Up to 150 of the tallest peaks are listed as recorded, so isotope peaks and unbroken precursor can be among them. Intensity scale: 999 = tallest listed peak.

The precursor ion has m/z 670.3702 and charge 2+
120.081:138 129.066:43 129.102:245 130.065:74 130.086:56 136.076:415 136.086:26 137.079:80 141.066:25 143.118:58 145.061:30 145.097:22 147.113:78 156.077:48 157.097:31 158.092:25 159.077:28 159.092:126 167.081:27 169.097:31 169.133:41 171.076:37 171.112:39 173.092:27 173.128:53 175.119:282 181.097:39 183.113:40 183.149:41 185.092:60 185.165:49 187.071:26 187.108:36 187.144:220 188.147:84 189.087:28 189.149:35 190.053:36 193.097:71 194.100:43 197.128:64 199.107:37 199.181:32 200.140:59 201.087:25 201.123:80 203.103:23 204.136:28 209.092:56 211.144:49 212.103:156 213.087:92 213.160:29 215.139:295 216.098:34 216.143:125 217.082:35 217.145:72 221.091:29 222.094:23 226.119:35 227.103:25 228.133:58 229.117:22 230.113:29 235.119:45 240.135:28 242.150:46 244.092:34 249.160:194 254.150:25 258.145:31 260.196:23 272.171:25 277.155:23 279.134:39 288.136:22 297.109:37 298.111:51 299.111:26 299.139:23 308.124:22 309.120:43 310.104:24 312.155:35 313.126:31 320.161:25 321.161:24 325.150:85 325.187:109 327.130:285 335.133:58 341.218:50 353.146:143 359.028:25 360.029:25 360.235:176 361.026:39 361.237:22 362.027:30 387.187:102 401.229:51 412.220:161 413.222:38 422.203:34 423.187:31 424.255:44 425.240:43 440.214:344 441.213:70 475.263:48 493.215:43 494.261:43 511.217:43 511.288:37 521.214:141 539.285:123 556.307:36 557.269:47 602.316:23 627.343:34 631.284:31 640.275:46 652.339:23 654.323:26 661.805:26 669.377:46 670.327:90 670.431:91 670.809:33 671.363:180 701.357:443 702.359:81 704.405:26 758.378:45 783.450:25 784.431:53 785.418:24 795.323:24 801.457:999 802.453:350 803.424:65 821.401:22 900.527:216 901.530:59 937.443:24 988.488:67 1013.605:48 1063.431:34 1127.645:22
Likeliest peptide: DPNLVPSISNKR [0.75]
Precursor neutral mass: 1338.726 Da
Assigned peaks: {"158.092": "y1-NH3", "175.119": "y1", "185.092": "a2", "213.087": "b2", "309.120": "b3-H2O", "310.104": "b3-NH3", "325.187": "internal PNL", "327.130": "b3", "401.229": "y7^2+", "412.220": "a4", "413.222": "a4 iso1", "422.203": "b4-H2O", "423.187": "b4-NH3", "424.255": "internal PNLV", "440.214": "b4", "441.213": "b4 iso1", "511.288": "a5", "539.285": "b5", "627.343": "internal PSISNK", "704.405": "y6", "783.450": "y7-H2O", "784.431": "y7-NH3", "801.457": "y7", "802.453": "y7 iso1", "900.527": "y8", "901.530": "y8 iso1", "1013.605": "y9", "1127.645": "y10"}

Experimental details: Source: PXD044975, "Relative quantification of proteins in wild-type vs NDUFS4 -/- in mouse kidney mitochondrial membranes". Sample: Mus musculus. The sample: material: kidney mitochondrial membranes; genotype: Ndufs4 knockout (-/-); health: Leigh syndrome model; time: age 4-5 weeks. Proteins were subjected to digestion with trypsin. Setup: Q Exactive HF, HCD.